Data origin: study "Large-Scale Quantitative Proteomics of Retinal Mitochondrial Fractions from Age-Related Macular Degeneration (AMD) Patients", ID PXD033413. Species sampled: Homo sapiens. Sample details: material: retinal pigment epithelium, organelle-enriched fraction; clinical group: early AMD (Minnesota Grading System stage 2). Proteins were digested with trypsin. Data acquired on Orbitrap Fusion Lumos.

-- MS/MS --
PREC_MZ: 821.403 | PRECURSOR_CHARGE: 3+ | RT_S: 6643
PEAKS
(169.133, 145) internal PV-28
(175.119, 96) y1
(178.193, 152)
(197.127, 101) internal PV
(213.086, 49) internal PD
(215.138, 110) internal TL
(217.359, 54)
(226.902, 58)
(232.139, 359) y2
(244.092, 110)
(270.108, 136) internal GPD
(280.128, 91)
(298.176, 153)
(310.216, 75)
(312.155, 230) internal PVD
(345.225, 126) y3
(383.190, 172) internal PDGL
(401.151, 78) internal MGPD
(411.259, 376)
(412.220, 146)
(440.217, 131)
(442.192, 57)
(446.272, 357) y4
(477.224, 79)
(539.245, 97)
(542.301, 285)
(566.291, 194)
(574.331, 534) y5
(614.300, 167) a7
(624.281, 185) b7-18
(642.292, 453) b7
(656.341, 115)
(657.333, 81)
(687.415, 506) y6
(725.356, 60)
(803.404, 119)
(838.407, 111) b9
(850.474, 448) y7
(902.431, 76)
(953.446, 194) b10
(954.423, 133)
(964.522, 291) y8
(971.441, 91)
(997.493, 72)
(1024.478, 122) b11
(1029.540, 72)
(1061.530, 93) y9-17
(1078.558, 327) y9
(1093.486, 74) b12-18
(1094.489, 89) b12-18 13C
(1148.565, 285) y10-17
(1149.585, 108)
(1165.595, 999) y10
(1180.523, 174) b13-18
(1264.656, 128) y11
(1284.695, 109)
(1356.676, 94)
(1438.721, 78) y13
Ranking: {"AMGPDGLPVDASSVSNNYIQTLGR": "99%"}
PTMs: none
Chemical formula: C104H168N30O37S
Monoisotopic mass: 2461.1907 Da
Explained intensity: 69%
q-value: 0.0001
From protein: Catenin delta-1 (CTNND1, O60716)
Residues: 157-180
Species: Homo sapiens
Peptide ends: one end was not made by the enzyme